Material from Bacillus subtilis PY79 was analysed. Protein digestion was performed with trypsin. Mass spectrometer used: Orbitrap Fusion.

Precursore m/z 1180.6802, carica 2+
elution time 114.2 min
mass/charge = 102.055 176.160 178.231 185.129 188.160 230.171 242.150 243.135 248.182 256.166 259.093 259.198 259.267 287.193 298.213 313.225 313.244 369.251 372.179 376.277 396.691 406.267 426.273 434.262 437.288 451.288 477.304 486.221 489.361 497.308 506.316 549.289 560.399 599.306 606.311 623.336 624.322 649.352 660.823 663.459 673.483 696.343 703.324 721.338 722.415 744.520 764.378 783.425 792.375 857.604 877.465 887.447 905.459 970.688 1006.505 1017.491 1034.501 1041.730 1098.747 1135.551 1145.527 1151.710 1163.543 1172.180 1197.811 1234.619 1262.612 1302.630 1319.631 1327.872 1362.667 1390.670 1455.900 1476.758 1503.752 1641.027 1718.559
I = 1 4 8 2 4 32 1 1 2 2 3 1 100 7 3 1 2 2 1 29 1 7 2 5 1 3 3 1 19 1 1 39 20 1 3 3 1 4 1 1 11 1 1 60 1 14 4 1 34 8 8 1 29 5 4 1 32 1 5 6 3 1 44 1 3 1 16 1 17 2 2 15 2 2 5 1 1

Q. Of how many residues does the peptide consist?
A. 19 residues long.

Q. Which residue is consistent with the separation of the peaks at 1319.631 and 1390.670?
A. The gap comes to 71.039. The residue that fits is alanine (A), residue mass 71.037.

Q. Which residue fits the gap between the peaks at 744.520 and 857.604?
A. Gap of 113.084 observed, consistent with residue mass 113.084 for leucine or isoleucine (L/I).

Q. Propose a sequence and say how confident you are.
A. (+229.16)-GFDGDALEEVGAIIALALK(+229.16)
Certainty: 0.99
Also possible: none

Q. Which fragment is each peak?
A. [(102.055, "imm. E"), (185.129, "int. AL"), (230.171, "tag ion"), (242.150, "int. GAI"), (243.135, "int. LE"), (256.166, "int. ALA"), (259.093, "int. EE"), (259.198, "a1"), (287.193, "b1"), (298.213, "int. AII"), (369.251, "int. AIIA"), (372.179, "int. LEE"), (376.277, "y1"), (406.267, "a2"), (434.262, "b2"), (489.361, "y2"), (549.289, "b3"), (560.399, "y3"), (606.311, "b4"), (673.483, "y4"), (703.324, "b5-H2O"), (721.338, "b5"), (744.520, "y5"), (764.378, "a6"), (792.375, "b6"), (857.604, "y6"), (877.465, "a7"), (887.447, "b7-H2O"), (905.459, "b7"), (970.688, "y7"), (1006.505, "a8"), (1034.501, "b8"), (1041.730, "y8"), (1098.747, "y9"), (1135.551, "a9"), (1145.527, "b9-H2O"), (1163.543, "b9"), (1197.811, "y10"), (1234.619, "a10"), (1262.612, "b10"), (1319.631, "b11"), (1390.670, "b12"), (1455.900, "y12"), (1503.752, "b13")]

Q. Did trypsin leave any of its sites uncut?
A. Zero missed sites.